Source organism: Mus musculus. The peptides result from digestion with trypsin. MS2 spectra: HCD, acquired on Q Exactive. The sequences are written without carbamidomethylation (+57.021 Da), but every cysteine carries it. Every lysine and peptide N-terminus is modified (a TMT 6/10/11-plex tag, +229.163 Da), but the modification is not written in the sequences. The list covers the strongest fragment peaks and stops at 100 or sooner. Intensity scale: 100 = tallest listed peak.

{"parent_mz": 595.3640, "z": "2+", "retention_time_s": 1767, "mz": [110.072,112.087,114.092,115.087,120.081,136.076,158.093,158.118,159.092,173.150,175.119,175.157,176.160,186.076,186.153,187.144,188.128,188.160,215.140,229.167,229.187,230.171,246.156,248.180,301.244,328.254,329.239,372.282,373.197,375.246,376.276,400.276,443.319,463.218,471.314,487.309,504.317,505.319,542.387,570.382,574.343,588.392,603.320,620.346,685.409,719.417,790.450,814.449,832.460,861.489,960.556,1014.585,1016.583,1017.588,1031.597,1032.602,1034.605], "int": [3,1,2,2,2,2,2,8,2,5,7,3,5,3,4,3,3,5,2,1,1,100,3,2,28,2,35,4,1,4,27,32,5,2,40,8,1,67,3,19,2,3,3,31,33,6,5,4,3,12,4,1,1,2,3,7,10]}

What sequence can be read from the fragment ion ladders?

Neutral mass 1188.713 Da (precursor m/z 595.3640, 2+).

Reading the y ions from the C-terminus, with water plus a proton (19.018) as the start:
y1 376.276: +357.258 = K(+229.16)
y2 505.319: +129.043 = E
y3 620.346: +115.027 = a mass that would fit D
y4 719.417: +99.071 = V
y5 790.450: +71.033 = A
y6 861.489: +71.039 = A
Subtracting the last y ion from MH+: 328.23 = V with the terminal +229.16

b series, N-terminal end first, starting from the mass of a proton (1.007):
b1 329.239: +328.232 = V with the terminal +229.16
b2 400.276: +71.037 = A
b3 471.314: +71.038 = A
b4 570.382: +99.068 = V
b5 685.409: +115.027 = a mass that would fit D
b6 814.449: +129.040 = E
Remaining mass between the last b ion and MH+ - H2O: 357.26 = K(+229.16)

The steps fix VAAV[gap 115.027]EK, where a mass stands for residues that they leave open.

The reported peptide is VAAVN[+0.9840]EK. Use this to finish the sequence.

115.027 = N[+0.9840] (calculated 115.027)
Total: 1188.712 Da calculated, 1188.713 Da from the precursor.

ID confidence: almost certain
Peaks accounted for: whole tag at 230.171; a1 at 301.244; b1 at 329.239; a2 at 372.282; y1 at 376.276; b2 at 400.276; a3 at 443.319; b3 at 471.314; y2-H2O at 487.309; y2 at 505.319; a4 at 542.387; b4 at 570.382; y3-NH3 at 603.320; y3 at 620.346; b5 at 685.409; y4 at 719.417; y5 at 790.450; b6 at 814.449; y6 at 861.489